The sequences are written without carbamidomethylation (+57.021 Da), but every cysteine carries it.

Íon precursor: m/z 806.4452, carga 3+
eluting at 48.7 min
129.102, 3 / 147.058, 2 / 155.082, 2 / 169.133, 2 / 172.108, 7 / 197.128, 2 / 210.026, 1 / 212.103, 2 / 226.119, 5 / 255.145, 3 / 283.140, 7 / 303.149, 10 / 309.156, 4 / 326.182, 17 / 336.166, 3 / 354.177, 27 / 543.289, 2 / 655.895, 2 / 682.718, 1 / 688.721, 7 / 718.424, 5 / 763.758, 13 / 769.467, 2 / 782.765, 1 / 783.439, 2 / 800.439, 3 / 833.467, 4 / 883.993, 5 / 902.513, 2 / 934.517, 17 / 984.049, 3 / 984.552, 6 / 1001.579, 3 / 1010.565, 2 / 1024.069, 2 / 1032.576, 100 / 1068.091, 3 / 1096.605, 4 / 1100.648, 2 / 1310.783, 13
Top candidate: AGPGAPVTTTEPVTVQEILQRPR (confidence 90%)
Mods: none | Chemical formula: C105H177N31O34 | Monoisotopic mass: 2416.3074 Da | Precursor error: +2.6 ppm | Matched intensity: 79% | Protein match: Myosin-binding protein C, cardiac-type (MYBPC3, Q14896) | Organism: Homo sapiens | Precursor neutral mass: 2416.314 Da | Residues the ladder does not order: T10-E11, P12-R23
What each peak is: [(718.42, "y12^2"), (833.47, "y14^2"), (883.99, "y15^2"), (934.52, "y16^2"), (984.05, "y17^2"), (1032.58, "y18^2"), (1068.09, "y19^2"), (1096.61, "y20^2"), (763.76, "y21^3"), (782.77, "y22^3"), (226.12, "b3"), (283.14, "b4"), (354.18, "b5"), (255.15, "y2-NH3"), (1024.07, "y18-NH3^2"), (336.17, "b5-H2O"), (326.18, "a5"), (800.44, "precursor-H2O^3"), (155.08, "internal GP"), (169.13, "internal PV-CO"), (197.13, "internal PV"), (212.10, "internal GPG"), (984.55, "y17^2 13C")]

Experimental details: Sample source (organism): Homo sapiens. The experiment used HCD for fragmentation.